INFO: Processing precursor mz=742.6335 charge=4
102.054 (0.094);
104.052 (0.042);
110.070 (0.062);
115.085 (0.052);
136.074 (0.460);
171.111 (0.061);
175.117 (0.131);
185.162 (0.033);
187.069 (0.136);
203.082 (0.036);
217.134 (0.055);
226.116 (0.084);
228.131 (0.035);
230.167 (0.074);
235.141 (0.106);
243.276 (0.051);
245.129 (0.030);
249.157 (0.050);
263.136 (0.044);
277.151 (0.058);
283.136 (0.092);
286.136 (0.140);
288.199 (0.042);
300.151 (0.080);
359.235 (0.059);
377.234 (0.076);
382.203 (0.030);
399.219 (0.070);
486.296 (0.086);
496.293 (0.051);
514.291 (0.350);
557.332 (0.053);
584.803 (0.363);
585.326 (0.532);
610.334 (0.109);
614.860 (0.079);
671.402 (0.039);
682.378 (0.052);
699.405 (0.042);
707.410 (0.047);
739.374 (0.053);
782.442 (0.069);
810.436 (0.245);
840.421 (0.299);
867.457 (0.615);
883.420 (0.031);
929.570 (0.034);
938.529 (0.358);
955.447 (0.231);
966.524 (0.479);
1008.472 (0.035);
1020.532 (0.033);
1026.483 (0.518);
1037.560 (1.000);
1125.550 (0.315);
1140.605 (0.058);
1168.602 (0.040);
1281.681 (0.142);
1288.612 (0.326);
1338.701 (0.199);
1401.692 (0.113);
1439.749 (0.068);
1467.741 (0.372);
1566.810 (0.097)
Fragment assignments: 102.05 immonium E, 104.05 immonium M, 110.07 immonium H, 136.07 immonium Y, 171.11 internal VA, 175.12 y1, 187.07 internal GE, 203.08 internal AM, 217.13 internal ML-CO, 226.12 internal PQ, 228.13 internal GVA, 230.17 whole tag, 235.14 internal YV-CO, 245.13 internal ML, 249.16 internal IY-CO, 263.14 internal YV, 277.15 internal IY, 283.14 internal PQG, 286.14 internal GEV, 288.20 y2, 300.15 internal LGE, 359.24 y3, 377.23 b1, 382.20 internal PQGV, 399.22 internal LGEV, 486.30 a2, 496.29 y4, 514.29 b2, 557.33 a3, 584.80 b9^2, 585.33 b3, 610.33 y5, 682.38 b4, 739.37 y6, 782.44 a5, 810.44 b5, 840.42 y7, 867.46 b6, 938.53 a7, 955.45 y8, 966.52 b7, 1008.47 y9-H2O, 1020.53 b8-NH3, 1026.48 y9, 1037.56 b8, 1125.55 y10, 1140.61 a9, 1168.60 b9, 1281.68 b10, 1288.61 y11, 1338.70 b11, 1401.69 y12, 1439.75 a12, 1467.74 b12, 1566.81 b13
Candidates, best first:
1. (tmt)-FHAPQGVAMLGEVIYVADTENHAIR [99%]
Modifications: a TMT 6/10/11-plex tag on the N-terminus
Chemical formula: C130[13C]4H208N35[15N]O38S
Theoretical neutral mass: 2966.5276 Da
Backbone bonds with an ion: 24 of 24
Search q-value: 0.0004
Source protein: Thioredoxin domain-containing protein (NEMVEDRAFT_v1g233976, A7RH97)
Species: Nematostella vectensis

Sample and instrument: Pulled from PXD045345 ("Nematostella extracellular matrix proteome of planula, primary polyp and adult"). Source organism: Nematostella vectensis. Sample details: material: decellularized mesoglea (extracellular matrix). Protease: trypsin. Measured on Q Exactive.